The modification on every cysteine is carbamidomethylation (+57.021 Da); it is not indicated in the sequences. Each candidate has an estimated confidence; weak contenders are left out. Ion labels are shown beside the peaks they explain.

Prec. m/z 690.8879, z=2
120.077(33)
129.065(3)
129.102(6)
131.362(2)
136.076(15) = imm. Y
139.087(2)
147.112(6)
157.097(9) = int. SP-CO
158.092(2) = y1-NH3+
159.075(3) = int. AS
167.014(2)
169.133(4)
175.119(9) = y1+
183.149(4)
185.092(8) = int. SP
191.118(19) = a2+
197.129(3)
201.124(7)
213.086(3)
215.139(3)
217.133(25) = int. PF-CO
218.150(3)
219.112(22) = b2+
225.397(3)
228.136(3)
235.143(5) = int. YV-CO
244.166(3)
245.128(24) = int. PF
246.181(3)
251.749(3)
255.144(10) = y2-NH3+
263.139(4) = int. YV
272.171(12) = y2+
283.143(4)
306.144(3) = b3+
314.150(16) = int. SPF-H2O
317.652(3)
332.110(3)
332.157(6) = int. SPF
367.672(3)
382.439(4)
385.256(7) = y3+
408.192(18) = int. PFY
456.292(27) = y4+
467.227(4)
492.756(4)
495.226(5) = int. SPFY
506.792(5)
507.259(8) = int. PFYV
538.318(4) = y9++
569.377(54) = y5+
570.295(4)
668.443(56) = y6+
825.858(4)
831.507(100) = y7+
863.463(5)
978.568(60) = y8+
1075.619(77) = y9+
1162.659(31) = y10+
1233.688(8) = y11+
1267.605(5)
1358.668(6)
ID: FASPFYVIALPR (prob. 99%)
Modified residues: none
Formula: C69H101N15O15
Monoisotopic mass: 1379.7602 Da
Bonds covered: 11 of 11
From protein: Lipocalin/cytosolic fatty-acid binding domain-containing protein (g.9094, A0A1B6EX01)
Residues: 42-53
Observed mass: 1379.761 Da
Order not shown by the fragments: none

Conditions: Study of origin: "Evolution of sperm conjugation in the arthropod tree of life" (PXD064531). The sample: organism: Cuerna striata; material: spermatostyles (pooled from several males); extract: SDS-PAGE gel slice, in-gel tryptic digest; fraction: gel slice 3. enzyme=trypsin. Tandem mass spectra were obtained on Orbitrap Fusion Lumos.